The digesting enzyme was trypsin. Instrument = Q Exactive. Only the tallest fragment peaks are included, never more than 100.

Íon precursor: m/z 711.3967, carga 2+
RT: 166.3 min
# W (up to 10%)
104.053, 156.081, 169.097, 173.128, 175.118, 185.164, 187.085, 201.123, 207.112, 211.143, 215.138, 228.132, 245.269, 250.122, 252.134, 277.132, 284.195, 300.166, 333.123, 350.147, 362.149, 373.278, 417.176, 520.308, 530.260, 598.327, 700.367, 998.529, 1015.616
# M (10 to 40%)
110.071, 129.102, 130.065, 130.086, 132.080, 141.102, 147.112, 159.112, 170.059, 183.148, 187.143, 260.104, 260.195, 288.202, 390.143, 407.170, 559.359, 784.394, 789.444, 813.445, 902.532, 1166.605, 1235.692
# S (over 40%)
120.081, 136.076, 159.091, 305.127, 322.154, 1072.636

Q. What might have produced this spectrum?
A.
* WYGLLTEWLLK, near certain

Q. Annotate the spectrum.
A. y1 = 147.11 | y2 = 260.20 | y3 = 373.28 | y4 = 559.36 | y6 = 789.44 | y7 = 902.53 | y8 = 1015.62 | y9 = 1072.64 | y10 = 1235.69 | b2 = 350.15 | b3 = 407.17 | y1-H2O = 129.10 | y1-NH3 = 130.09 | a2 = 322.15 | internal-LT-CO = 187.14 | internal-LT = 215.14 | internal-GLL = 284.20 | internal-WL = 300.17 | internal-TEW = 417.18 | internal-LTEW = 530.26 | immonium Y = 136.08 | immonium W = 159.09

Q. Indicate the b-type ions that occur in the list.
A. b2 and b3.

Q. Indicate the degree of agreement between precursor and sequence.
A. +2.4 ppm, based on a calculated m/z of 711.3950.